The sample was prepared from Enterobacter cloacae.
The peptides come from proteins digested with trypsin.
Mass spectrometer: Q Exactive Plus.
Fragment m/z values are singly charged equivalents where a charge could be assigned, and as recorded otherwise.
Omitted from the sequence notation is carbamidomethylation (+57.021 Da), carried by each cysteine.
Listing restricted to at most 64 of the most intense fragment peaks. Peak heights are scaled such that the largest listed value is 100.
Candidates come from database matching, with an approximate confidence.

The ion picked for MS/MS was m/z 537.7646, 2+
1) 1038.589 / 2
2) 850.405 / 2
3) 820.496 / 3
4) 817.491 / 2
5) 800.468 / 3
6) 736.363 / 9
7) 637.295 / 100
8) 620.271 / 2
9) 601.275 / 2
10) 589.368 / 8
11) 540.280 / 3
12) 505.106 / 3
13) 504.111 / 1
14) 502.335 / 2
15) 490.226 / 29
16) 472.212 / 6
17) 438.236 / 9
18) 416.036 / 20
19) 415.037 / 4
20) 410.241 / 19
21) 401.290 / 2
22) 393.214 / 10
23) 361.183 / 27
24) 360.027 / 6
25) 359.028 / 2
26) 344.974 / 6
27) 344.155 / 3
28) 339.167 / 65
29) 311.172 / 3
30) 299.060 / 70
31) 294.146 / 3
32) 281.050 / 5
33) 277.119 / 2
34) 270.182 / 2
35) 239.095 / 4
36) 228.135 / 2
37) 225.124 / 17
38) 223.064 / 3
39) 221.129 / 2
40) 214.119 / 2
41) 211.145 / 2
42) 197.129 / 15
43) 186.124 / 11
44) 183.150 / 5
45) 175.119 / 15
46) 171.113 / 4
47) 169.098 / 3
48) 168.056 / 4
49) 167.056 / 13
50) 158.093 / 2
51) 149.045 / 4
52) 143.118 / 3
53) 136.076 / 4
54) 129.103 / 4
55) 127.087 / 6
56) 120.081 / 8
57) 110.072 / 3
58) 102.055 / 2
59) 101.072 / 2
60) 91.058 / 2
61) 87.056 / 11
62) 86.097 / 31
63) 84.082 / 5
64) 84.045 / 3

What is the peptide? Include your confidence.
(-17.03)-QLNVFEGER (99%)

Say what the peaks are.
a1 = 84.045, Imm-L/I = 86.097, Imm-N = 87.056, Imm-Q = 101.072, Imm-E = 102.055, Imm-F = 120.081, y1-NH3 = 158.093, y1 = 175.119, int NV-CO = 186.124, a2 = 197.129, int NV = 214.119, b2 = 225.124, int LN = 228.135, int FE = 277.119, a3 = 311.172, b3 = 339.167, y3-NH3 = 344.155, y3 = 361.183, a4 = 410.241, b4 = 438.236, y4-H2O = 472.212, y4 = 490.226, y5-NH3 = 620.271, y5 = 637.295, y6 = 736.363, y7 = 850.405